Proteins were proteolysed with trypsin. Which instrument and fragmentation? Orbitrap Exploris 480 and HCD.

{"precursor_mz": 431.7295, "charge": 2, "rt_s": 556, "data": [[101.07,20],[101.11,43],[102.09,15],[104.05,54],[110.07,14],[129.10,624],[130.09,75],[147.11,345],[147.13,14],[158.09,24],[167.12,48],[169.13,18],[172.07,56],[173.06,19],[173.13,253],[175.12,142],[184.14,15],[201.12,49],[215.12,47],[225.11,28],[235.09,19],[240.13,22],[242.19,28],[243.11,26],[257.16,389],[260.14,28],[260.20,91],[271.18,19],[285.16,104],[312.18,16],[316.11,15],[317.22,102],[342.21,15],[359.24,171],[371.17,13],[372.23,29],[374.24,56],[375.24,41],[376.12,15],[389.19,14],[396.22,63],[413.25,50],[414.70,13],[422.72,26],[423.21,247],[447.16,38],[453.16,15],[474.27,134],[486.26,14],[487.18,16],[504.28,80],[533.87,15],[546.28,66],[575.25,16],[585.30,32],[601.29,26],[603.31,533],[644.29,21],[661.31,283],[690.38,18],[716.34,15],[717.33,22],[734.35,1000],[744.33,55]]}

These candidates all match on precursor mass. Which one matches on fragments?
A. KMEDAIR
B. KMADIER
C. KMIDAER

A. b and y ions matched to peaks: 8 for A, 4 for B and 4 for C.

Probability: 90%
Peaks accounted for:
175.12 y1
359.24 y3
474.27 y4
603.31 y5
734.35 y6
260.14 b2
389.19 b3
575.25 b5
158.09 y1-NH3
271.18 y2-NH3
342.21 y3-NH3
585.30 y5-H2O
716.34 y6-H2O
243.11 b2-NH3
487.18 b4-NH3
101.11 a1
422.72 prec-H2O++
423.21 prec-NH3++
316.11 int(EDA)
376.12 int(MED)
447.16 int(MEDA)
104.05 imm. M